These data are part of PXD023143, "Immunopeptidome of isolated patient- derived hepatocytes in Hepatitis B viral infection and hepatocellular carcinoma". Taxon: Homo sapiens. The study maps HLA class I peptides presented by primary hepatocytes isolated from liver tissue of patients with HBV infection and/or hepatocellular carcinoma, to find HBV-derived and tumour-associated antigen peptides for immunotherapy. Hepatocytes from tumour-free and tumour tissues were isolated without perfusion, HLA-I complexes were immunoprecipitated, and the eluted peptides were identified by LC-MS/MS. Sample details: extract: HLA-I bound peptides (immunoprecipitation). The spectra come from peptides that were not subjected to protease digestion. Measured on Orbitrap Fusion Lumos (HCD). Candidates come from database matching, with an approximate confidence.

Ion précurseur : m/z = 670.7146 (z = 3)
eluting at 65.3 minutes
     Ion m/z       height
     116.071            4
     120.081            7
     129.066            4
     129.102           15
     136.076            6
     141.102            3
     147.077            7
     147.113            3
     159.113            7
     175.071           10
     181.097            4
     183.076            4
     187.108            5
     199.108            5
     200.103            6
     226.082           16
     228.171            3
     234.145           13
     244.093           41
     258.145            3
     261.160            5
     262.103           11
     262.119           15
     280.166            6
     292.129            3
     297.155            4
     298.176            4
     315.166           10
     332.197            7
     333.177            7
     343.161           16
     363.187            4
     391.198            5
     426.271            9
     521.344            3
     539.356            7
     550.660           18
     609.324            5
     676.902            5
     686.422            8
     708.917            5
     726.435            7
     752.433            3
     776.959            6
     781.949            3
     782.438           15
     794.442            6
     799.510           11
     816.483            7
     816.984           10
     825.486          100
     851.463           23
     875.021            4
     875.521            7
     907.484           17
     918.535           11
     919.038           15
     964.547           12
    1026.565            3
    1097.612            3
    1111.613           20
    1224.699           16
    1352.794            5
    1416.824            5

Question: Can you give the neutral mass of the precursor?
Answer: 2009.122 Da, calculated as (m/z − 1.00728) × 3.

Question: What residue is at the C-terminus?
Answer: The residue is lysine (K).

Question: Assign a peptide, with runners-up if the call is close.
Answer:
- SSSVPTVKLFIGGKFVESK (99%)

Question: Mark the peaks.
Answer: 120.08 -> immonium F, 129.10 -> y1-18, 147.08 -> a2, 147.11 -> y1, 159.11 -> SV-28 internal, 175.07 -> b2, 181.10 -> PT-18 internal, 187.11 -> SV internal, 199.11 -> PT internal, 228.17 -> VK internal, 234.15 -> y2, 244.09 -> b3-18, 261.16 -> LF internal, 262.10 -> b3, 280.17 -> VPT-18 internal, 298.18 -> VPT internal, 343.16 -> b4-18, 363.19 -> y3, 426.27 -> PTVK internal, 539.36 -> PTVKL internal, 609.32 -> y5, 676.90 -> y12^2, 686.42 -> PTVKLF internal, 726.44 -> y13^2, 776.96 -> y14^2, 794.44 -> y7, 816.48 -> y15-18^2, 816.98 -> y15-18^2+i, 825.49 -> y15^2, 851.46 -> y8, 875.02 -> y16^2, 875.52 -> y16^2+i, 918.54 -> y17^2, 919.04 -> y17^2+i, 964.55 -> y9, 1111.61 -> y10, 1224.70 -> y11, 1352.79 -> y12

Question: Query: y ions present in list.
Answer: y1, y2, y3, y5, y7, y8, y9, y10, y11, y12, y13, y14, y15, y16 and y17.

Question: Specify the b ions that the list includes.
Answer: b2 and b3.

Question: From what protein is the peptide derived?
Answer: Methylmalonate-semialdehyde/malonate-semialdehyde dehydrogenase [acylating], mitochondrial (ALDH6A1, Q02252), residues 34 to 52.